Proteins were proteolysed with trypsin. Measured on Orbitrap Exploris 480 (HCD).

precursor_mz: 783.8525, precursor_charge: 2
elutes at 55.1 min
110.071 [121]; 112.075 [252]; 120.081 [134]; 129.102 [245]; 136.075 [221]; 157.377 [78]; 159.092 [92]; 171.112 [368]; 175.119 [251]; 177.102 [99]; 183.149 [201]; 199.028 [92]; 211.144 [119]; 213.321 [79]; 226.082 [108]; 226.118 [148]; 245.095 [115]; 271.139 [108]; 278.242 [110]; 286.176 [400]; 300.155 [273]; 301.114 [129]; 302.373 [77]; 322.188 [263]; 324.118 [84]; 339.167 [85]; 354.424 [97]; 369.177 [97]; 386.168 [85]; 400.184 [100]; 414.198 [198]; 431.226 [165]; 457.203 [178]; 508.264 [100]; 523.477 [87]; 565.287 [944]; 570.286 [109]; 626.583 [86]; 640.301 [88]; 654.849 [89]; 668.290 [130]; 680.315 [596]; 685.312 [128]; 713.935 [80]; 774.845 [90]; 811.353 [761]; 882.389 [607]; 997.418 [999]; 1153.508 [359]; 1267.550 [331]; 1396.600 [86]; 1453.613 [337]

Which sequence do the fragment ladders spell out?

Precursor m/z = 783.8525, charge = 2+, neutral mass = 1565.690 Da.

From the C-terminus, the y series, with water plus one proton (19.018) as its origin:
y1 175.119: +156.101 = R
y2 322.188: +147.069 = F
y3 508.264: +186.076 = W
y4 565.287: +57.023 = G
y5 680.315: +115.028 = D
y6 811.353: +131.038 = M
y7 882.389: +71.036 = A
y8 997.418: +115.029 = D
y(n) 1153.508: +156.090 = a gap consistent with R, or G + V
y(n) 1267.550: +114.042 = N
y(n) 1396.600: +129.050 = E
y(n) 1453.613: +57.013 = G
What is left from the last y ion to MH+: 113.08 = L/I

b series | from N-terminus | start H+ (1.007):
b2 171.112: +170.105 = a gap consistent with A + V, or G + L/I
b3 300.155: +129.043 = E
b4 414.198: +114.043 = N
b(n) 570.286: +156.088 = a gap consistent with R, or G + V
b(n) 685.312: +115.026 = D

What the steps support is LGEN[156.088]DAMDGWFR; they leave the rest open. Read L as L or I.

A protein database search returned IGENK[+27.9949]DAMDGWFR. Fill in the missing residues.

Gap 156.088 -> K[+27.9949] (156.090)
Total: 1565.693 Da calculated, 1565.690 Da from the precursor.

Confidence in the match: fairly high
Explained peaks: 175.119 (y1+), 322.188 (y2+), 508.264 (y3+), 565.287 (y4+), 680.315 (y5+), 811.353 (y6+), 882.389 (y7+), 997.418 (y8+), 1153.508 (y9+), 1267.550 (y10+), 1396.600 (y11+), 1453.613 (y12+), 171.112 (b2+), 300.155 (b3+), 414.198 (b4+), 570.286 (b5+), 685.312 (b6+), 668.290 (b6-NH3+), 774.845 (p-H2O++), 271.139 (internal NK[+27.9949]), 301.114 (internal GEN), 386.168 (internal NK[+27.9949]D), 400.184 (internal ENK[+27.9949]), 457.203 (internal GENK[+27.9949]), 120.081 (imm F), 159.092 (imm W)